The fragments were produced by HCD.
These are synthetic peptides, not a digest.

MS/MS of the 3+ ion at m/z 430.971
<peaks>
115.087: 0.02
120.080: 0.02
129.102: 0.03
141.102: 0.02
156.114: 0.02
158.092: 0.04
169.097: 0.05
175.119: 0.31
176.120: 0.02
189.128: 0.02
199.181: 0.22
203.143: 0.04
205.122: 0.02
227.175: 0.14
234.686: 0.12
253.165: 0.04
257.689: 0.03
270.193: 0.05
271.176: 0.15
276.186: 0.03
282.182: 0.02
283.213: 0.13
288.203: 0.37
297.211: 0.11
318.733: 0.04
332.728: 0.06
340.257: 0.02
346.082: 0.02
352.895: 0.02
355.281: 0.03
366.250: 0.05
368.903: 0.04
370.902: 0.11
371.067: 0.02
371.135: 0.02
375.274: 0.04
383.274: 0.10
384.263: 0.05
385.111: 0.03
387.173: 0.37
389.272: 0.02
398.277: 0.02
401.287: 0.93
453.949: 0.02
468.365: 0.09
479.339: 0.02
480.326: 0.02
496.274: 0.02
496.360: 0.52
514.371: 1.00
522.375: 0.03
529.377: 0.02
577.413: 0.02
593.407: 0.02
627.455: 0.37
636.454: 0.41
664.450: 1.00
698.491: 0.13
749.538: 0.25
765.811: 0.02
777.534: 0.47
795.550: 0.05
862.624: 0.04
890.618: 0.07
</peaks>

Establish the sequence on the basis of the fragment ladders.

The precursor, m/z 430.971 with charge state 3+, has neutral mass 1289.891 Da.

y series | from C-terminus | start H2O + H+ (19.018):
y1 175.119: +156.101 = R
y2 288.203: +113.084 = L/I
y3 401.287: +113.084 = L/I
y4 514.371: +113.084 = L/I
y5 627.455: +113.084 = L/I
y6 698.491: +71.036 = A
y7 795.550: +97.059 = P
From the final y ion to the whole peptide (MH+): 495.35 = a gap (residues unknown)

b series (read from the N-terminus; start 1.007, a proton):
b2 270.193: +269.186 = a gap, perhaps L/I + R
b3 383.274: +113.081 = L/I
b4 496.360: +113.086 = L/I
b5 593.407: +97.047 = P
b6 664.450: +71.043 = A
b7 777.534: +113.084 = L/I
b8 890.618: +113.084 = L/I
From the end of the b ladder to the whole peptide (MH+, less water): 382.27 = a gap (residues unknown)

Result: <269.186>LLPALLLLR, incomplete where a mass is shown. L is written for L/I.

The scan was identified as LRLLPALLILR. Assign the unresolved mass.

LR weighs 269.185, for the gap of 269.186.
The peptide's calculated mass is 1289.891 Da.

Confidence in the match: 0.99
Peak labels: 175.12 y1; 288.20 y2; 401.29 y3; 514.37 y4; 257.69 y4^2; 627.46 y5; 698.49 y6; 795.55 y7; 398.28 y7^2; 270.19 b2; 383.27 b3; 496.36 b4; 593.41 b5; 297.21 b5^2; 664.45 b6; 332.73 b6^2; 777.53 b7; 389.27 b7^2; 890.62 b8; 158.09 y1-NH3; 271.18 y2-NH3; 384.26 y3-NH3; 253.17 b2-NH3; 366.25 b3-NH3; 355.28 a3; 468.37 a4; 636.45 a6; 749.54 a7; 862.62 a8; 141.10 int PA-CO; 169.10 int PA; 199.18 int LL-CO; 227.18 int LL; 282.18 int LPA; 340.26 int LLI; 480.33 int RLLP